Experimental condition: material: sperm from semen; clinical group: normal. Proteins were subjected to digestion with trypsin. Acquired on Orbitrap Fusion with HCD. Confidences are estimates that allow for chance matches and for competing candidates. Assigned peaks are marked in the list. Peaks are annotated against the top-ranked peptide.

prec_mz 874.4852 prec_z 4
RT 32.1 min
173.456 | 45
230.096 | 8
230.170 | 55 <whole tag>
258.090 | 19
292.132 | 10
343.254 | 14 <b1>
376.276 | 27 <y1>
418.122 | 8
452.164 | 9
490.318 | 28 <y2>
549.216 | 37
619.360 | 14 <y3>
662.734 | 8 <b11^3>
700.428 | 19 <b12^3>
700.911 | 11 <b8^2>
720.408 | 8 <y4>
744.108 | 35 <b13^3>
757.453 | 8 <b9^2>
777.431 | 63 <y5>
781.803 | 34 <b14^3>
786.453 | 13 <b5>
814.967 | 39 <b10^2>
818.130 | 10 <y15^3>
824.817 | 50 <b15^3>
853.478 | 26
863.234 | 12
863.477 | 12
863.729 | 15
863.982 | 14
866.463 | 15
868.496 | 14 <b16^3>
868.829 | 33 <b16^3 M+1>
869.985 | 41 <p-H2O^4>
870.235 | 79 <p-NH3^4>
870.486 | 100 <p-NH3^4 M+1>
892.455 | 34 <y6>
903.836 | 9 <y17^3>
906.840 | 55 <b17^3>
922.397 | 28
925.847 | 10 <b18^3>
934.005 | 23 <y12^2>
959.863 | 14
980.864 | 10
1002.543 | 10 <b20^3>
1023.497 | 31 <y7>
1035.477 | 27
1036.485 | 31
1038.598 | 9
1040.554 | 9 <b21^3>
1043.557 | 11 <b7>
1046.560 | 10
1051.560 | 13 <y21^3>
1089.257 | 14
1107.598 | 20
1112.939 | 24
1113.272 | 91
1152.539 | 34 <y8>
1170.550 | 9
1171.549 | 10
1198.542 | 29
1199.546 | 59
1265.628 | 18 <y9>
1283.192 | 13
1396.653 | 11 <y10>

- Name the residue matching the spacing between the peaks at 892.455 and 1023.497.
  It works out to 131.042, which fits methionine (M) (residue mass 131.040).

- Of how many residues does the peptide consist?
  Residues: 22.

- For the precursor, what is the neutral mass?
  Computed: 3493.912 Da. Method: (m/z − 1.00728) × 4.

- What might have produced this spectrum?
  (tmt)-LNVTEQEK(tmt)IDK(tmt)LMIEMDGTENK(tmt)
Estimated confidence: secure, 99%
Could also be: n/a